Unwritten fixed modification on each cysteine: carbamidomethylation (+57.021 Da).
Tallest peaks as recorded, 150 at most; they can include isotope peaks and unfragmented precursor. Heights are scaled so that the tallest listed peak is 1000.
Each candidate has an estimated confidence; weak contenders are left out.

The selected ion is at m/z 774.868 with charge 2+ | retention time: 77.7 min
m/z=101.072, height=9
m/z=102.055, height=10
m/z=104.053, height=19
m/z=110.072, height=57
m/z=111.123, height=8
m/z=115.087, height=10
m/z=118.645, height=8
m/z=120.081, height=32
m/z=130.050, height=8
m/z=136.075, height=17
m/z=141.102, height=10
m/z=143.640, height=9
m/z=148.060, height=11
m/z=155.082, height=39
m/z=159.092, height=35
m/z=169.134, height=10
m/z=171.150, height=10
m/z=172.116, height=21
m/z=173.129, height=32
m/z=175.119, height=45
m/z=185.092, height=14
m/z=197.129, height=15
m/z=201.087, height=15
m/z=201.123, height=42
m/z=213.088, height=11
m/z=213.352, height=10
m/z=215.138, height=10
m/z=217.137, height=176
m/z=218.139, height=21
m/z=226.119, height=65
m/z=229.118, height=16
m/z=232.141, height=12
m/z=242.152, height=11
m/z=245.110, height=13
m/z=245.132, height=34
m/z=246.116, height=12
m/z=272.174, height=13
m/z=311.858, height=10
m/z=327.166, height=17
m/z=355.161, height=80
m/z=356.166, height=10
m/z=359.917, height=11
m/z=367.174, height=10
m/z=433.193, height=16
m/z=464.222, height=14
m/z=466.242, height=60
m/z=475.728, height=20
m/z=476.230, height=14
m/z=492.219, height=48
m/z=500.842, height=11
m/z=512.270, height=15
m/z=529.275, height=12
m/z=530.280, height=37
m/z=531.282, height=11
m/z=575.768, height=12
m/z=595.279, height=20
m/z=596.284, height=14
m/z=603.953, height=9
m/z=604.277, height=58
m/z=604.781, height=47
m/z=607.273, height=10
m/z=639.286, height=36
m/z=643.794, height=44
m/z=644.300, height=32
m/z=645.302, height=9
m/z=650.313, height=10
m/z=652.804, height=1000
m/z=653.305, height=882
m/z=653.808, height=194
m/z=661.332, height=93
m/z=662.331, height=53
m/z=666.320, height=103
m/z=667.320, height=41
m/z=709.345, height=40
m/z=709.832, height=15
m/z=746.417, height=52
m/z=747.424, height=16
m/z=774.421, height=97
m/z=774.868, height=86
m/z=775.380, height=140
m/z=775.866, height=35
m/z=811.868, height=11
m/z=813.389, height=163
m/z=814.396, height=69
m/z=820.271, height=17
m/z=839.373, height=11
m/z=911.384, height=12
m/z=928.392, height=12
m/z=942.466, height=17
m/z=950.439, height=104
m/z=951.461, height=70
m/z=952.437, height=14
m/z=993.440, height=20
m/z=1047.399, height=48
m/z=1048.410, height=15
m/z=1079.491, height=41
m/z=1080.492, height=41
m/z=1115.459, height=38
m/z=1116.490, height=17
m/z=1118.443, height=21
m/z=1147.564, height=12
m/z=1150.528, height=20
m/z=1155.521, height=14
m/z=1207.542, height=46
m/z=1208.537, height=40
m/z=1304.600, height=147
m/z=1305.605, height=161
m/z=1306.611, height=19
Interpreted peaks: imm E at 102.055, imm M at 104.053, imm H at 110.072, imm F at 120.081, imm Y at 136.075, int PG at 155.082, y1 at 175.119, int AE at 201.087, a2 at 217.137, a2 13C at 218.139, int PGA at 226.119, y2 at 232.141, b2 at 245.132, int PGAE at 355.161, int PGAE 13C at 356.166, y4 at 466.242, y8++ at 475.728, y8++ 13C at 476.230, int PGAEH at 492.219, y10++ at 575.768, y5 at 595.279, y5 13C at 596.284, y11++ at 604.277, y11++ 13C at 604.781, int PGAEHF at 639.286, y12-H2O++ at 643.794, y12-H2O++ 13C at 644.300, y12++ at 652.804, y12++ 13C at 653.305, y12++ 13C2 at 653.808, y6 at 666.320, y6 13C at 667.320, y13++ at 709.345, p++ at 774.868, y7 at 813.389, y7 13C at 814.396, y8 at 950.439, y9 at 1079.491, y9 13C at 1080.492, y10 at 1150.528, y11 at 1207.542, y11 13C at 1208.537, y12 at 1304.600, y12 13C at 1305.605, y12 13C2 at 1306.611
Sequences that fit: {"MLPGAEHFAEYAGR": "almost certain"}
Mods: none
Formula: C69H101N19O20S
Source protein: 3-mercaptopyruvate sulfurtransferase (MPST, P25325)
Protein positions: 75-88
Observed mass: 1547.721 Da
Stretches of unproven order: Y11-A12

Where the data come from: Sample species: Homo sapiens. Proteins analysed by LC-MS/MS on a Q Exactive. Sample details: method: Q Exactive, LC-MS/MS. The method of fragmentation was HCD.